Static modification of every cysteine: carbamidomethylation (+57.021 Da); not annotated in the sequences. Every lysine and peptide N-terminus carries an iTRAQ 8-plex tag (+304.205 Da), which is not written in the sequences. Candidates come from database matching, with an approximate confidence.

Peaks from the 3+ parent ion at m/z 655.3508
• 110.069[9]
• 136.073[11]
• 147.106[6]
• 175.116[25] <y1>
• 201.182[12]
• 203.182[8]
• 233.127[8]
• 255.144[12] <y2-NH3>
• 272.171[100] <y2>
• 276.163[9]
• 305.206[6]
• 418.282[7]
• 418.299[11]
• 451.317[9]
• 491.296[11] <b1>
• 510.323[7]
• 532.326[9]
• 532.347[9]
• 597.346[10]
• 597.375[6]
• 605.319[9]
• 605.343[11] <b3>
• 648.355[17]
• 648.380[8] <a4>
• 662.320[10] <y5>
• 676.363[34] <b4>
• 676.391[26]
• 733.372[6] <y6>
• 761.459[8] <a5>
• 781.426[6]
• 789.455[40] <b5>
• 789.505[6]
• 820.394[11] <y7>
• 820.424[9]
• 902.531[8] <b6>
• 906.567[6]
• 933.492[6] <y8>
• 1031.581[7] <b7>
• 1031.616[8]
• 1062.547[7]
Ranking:
  WGGALIELSAFQDPR (99%)
Molecular formula: C83[13C]7H138N23[15N]O25; Precursor mass error: -8.4 ppm; Matched intensity: 56%; Cleavages seen: 11 of 14; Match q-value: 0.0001

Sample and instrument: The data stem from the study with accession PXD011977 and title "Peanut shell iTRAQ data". organism=Arachis hypogaea. Sample details: run type: fraction series; material: shell; extract: high-pH reversed-phase peptide fraction; itraq channels: mixed treatment conditions. The digest was prepared with trypsin. The instrument was TripleTOF 5600.